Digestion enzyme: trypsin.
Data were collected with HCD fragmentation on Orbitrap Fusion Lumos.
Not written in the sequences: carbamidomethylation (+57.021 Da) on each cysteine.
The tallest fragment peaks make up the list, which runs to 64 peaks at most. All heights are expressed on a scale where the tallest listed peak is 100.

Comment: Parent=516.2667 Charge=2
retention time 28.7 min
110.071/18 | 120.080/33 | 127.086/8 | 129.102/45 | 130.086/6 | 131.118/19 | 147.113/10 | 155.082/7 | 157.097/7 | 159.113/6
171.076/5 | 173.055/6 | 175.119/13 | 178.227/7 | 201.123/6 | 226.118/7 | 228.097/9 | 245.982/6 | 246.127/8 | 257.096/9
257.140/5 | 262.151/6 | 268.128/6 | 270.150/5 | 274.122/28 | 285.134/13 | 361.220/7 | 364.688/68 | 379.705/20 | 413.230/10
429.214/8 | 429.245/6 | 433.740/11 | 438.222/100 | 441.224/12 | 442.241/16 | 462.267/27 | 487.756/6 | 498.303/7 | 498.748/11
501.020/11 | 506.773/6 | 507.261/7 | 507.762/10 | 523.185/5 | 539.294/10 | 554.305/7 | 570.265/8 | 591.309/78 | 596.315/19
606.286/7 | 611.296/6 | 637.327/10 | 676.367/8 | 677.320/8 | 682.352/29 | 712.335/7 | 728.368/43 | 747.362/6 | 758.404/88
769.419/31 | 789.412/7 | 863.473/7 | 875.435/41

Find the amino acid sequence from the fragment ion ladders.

The precursor has m/z 516.2667 and charge 2+, which gives a neutral mass of 1030.519 Da.

y series (read from the C-terminus; start 19.018, water plus a proton):
y1 175.119: +156.101 = R
y2 262.151: +87.032 = S
y3 361.220: +99.069 = V
y4 462.267: +101.047 = T
y5 591.309: +129.042 = a mass that would fit E
y6 728.368: +137.059 = H
y7 875.435: +147.067 = F
MH+ - last y ion: 156.09 = perhaps R, or G + V (order unknown)

For the b series, read from the N-terminus and start from a proton (1.007):
b? 157.097: +156.090 = perhaps R, or G + V (order unknown)
b? 441.224: +284.127 = perhaps F + H (order unknown)
b? 570.265: +129.041 = a mass that would fit E

Partial sequence: <156.090>FH<129.041>TVSR.

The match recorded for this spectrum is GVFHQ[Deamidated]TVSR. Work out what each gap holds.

- GV: calculated 156.090, observed 156.090
- Q[Deamidated]: calculated 129.043, observed 129.041
Peptide mass: 1030.520 Da (calculated).

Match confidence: secure
Fragment annotation:
ion	m/z
immonium H	110.07
immonium F	120.08
a2+	129.10
b2+	157.10
y1+	175.12
TV internal	201.12
FH-CO internal	257.14
y2+	262.15
FH internal	285.13
y3+	361.22
y6++	364.69
a4+	413.23
b8++	429.21
y7++	438.22
b4+	441.22
y4+	462.27
y8++	487.76
precursor-H2O++	507.26
b5+	570.27
y5+	591.31
y6+	728.37
y7+	875.44